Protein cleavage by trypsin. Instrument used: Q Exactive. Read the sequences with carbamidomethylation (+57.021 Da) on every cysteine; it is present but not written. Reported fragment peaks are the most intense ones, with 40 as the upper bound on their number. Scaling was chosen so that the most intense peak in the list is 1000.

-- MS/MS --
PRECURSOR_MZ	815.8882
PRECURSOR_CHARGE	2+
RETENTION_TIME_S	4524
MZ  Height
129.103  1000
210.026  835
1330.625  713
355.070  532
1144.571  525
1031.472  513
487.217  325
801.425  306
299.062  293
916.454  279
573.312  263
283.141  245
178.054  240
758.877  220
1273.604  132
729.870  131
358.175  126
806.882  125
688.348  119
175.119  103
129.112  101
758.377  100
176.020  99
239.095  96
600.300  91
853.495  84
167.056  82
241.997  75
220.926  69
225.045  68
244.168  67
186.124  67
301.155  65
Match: DGKGEIDDIDNLGNR (0.99)
Formula: C65H107N21O28; Monoisotopic mass: 1629.7594 Da; Bond coverage: 11 of 14; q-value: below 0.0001; Precursor neutral mass: 1629.762 Da; Residues whose order the peaks leave open: N11-N14
Fragment matches: y1 175.119, int. GK 186.124, b3-H2O 283.141, b3 301.155, b4 358.175, b5 487.217, y5 573.312, b6 600.300, y6 688.348, y13²⁺ 729.870, y14²⁺ 758.377, y7 801.425, prec-H2O²⁺ 806.882, y8 916.454, y9 1031.472, y10 1144.571, y11 1273.604, y12 1330.625